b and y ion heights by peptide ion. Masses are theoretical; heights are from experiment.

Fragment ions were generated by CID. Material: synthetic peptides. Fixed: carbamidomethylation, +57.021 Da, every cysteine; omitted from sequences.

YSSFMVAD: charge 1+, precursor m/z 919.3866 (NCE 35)
• 304.150:30 = y3
• 435.191:150 = y4
• 485.203:40 = b4
• 582.259:70 = y5
• 616.244:240 = b5
• 669.291:210 = y6
• 715.312:1000 = b6
• 756.323:20 = y7
• 786.349:810 = b7

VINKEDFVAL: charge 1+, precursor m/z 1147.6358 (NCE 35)
• 455.298:40 = b4
• 584.340:90 = b5
• 699.367:190 = b6
• 821.440:50 = y7
• 846.436:260 = b7
• 935.483:60 = y8
• 945.504:1000 = b8
• 1016.541:680 = b9

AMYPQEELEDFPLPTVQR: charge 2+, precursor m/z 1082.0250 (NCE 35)
• 402.246:40 = y3
• 503.294:10 = y4
• 600.346:530 = y5
• 601.314:200 = y10 2+
• 713.430:40 = y6
• 720.302:20 = b6
• 810.483:750 = y7
• 849.345:40 = b7
• 850.928:30 = y14 2+
• 899.455:1000 = y15 2+
• 957.552:340 = y8
• 962.429:60 = b8
• 980.986:440 = y16 2+
• 1072.579:110 = y9
• 1091.471:20 = b9
• 1201.621:170 = y10
• 1206.498:120 = b10
• 1314.705:90 = y11
• 1353.567:230 = b11
• 1443.748:60 = y12
• 1450.620:10 = b12
• 1563.704:150 = b13
• 1572.790:40 = y13
• 1761.804:20 = b15
• 1797.902:30 = y15
• 1860.872:10 = b16
• 1988.931:10 = b17

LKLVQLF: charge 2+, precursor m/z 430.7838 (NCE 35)
• 166.086:494 = y1
• 227.673:34 = b4 2+
• 242.186:839 = b2
• 279.170:540 = y2
• 348.244:230 = b6 2+
• 355.270:115 = b3
• 374.242:57 = y6 2+
• 407.229:874 = y3
• 454.339:885 = b4
• 506.297:92 = y4
• 582.397:506 = b5
• 619.381:965 = y5
• 695.481:1000 = b6
• 747.476:115 = y6

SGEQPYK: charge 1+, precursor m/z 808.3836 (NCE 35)
• 274.103:40 = b3
• 310.176:90 = y2
• 402.162:60 = b4
• 407.229:1000 = y3
• 499.215:40 = b5
• 535.287:130 = y4
• 662.278:110 = b6
• 664.330:40 = y5
• 721.352:20 = y6

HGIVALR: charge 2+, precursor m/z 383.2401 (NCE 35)
• 175.119:130 = y1
• 195.088:520 = b2
• 288.203:30 = y2
• 308.172:270 = b3
• 359.240:160 = y3
• 407.240:80 = b4
• 458.309:660 = y4
• 478.277:80 = b5
• 571.393:550 = y5
• 591.361:100 = b6
• 628.414:1000 = y6

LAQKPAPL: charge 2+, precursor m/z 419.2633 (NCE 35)
• 132.102:30 = y1
• 185.128:420 = b2
• 229.155:340 = y2
• 263.173:10 = y5 2+
• 269.671:20 = b5 2+
• 300.192:100 = y3
• 305.190:30 = b6 2+
• 313.187:120 = b3
• 327.203:360 = y6 2+
• 353.716:920 = b7 2+
• 362.721:510 = y7 2+
• 397.245:240 = y4
• 441.282:30 = b4
• 525.340:260 = y5
• 538.335:20 = b5
• 609.372:380 = b6
• 653.398:1000 = y6
• 706.425:80 = b7
• 724.435:150 = y7

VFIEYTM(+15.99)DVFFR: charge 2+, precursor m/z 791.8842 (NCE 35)
• 247.144:200 = b2
• 322.187:367 = y2
• 360.228:167 = b3
• 466.221:67 = y7 2+
• 469.256:967 = y3
• 489.271:267 = b4
• 547.752:133 = y8 2+
• 568.324:167 = y4
• 612.274:67 = y9 2+
• 652.334:367 = b5
• 668.816:1000 = y10 2+
• 683.351:400 = y5
• 742.350:400 = y11 2+
• 753.382:200 = b6
• 830.387:400 = y6
• 900.417:67 = b7
• 931.434:633 = y7
• 1015.444:167 = b8
• 1094.498:733 = y8
• 1114.513:600 = b9
• 1223.540:633 = y9
• 1261.581:267 = b10
• 1336.624:200 = y10
• 1408.649:100 = b11

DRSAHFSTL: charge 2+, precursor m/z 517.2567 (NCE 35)
• 215.606:125 = b4 2+
• 233.150:188 = y2
• 272.135:25 = b2
• 284.135:337 = b5 2+
• 302.658:75 = y5 2+
• 320.182:62 = y3
• 357.670:587 = b6 2+
• 359.167:25 = b3
• 401.186:925 = b7 2+
• 430.204:213 = b4
• 451.709:462 = b8 2+
• 459.743:562 = y8 2+
• 467.250:88 = y4
• 567.263:1000 = b5
• 604.309:62 = y5
• 714.332:513 = b6
• 762.378:25 = y7
• 801.364:200 = b7
• 902.411:12 = b8

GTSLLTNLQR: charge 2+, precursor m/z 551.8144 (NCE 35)
• 175.119:164 = y1
• 246.108:27 = b3
• 303.178:274 = y2
• 359.193:110 = b4
• 416.262:137 = y3
• 429.264:27 = y7 2+
• 472.277:370 = b5
• 472.780:343 = y8 2+
• 523.304:68 = y9 2+
• 530.305:479 = y4
• 573.324:151 = b6
• 631.352:1000 = y5
• 687.367:55 = b7
• 744.436:521 = y6
• 800.451:137 = b8
• 857.520:55 = y7
• 928.510:233 = b9
• 944.552:68 = y8

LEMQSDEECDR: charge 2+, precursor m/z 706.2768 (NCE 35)
• 243.134:200 = b2
• 290.146:30 = y2
• 374.174:70 = b3
• 450.177:140 = y3
• 502.233:120 = b4
• 519.693:40 = y8 2+
• 579.219:180 = y4
• 585.214:1000 = y9 2+
• 589.265:70 = b5
• 649.735:30 = y10 2+
• 823.289:270 = y6
• 833.335:60 = b7
• 910.321:860 = y7
• 962.377:50 = b8
• 1038.379:280 = y8
• 1122.408:30 = b9
• 1169.420:360 = y9
• 1237.435:40 = b10
• 1298.462:10 = y10

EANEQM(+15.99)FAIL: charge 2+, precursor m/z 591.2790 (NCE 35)
• 245.186:212 = y2
• 316.223:30 = y3
• 444.173:61 = b4
• 463.292:121 = y4
• 572.231:151 = b5
• 610.327:91 = y5
• 719.266:91 = b6
• 738.385:61 = y6
• 866.335:91 = b7
• 937.372:1000 = b8
• 1050.456:303 = b9